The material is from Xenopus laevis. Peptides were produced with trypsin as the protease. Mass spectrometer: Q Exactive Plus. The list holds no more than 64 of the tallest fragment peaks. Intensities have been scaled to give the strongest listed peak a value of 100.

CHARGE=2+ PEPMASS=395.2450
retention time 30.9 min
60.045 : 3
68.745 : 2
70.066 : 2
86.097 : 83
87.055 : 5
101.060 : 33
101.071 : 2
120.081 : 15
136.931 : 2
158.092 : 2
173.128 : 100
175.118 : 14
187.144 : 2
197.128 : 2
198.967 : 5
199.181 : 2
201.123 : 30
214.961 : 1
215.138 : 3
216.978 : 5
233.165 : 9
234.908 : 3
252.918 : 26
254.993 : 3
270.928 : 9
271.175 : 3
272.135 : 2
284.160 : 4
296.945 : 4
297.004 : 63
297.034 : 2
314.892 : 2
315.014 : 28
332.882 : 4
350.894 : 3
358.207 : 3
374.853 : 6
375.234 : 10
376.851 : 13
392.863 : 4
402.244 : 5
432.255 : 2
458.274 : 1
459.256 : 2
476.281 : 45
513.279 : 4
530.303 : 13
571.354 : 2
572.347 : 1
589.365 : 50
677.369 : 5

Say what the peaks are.
60.05 = a1; 86.10 = imm. L/I; 158.09 = y1-NH3; 173.13 = a2; 175.12 = y1; 187.14 = internal-IT-CO; 197.13 = internal-IT-H2O; 201.12 = b2; 215.14 = internal-IT; 271.18 = y2-NH3; 358.21 = y3-NH3; 375.23 = y3; 458.27 = y4-H2O; 459.26 = y4-NH3; 476.28 = y4; 571.35 = y5-H2O; 589.37 = y5

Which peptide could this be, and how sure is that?
SLITSIR
Confidence: 95%

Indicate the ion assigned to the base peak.
Identity of m/z 173.128: a2 - the first 2 residues (SL), charge 1+, minus CO.

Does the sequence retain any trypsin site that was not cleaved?
It has none.

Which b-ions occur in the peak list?
b2.

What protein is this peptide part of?
Talin-2 isoform X1 (LOC108712994, A0A8J1MTH5), residues 1711 to 1717 (shared; other genes: 3).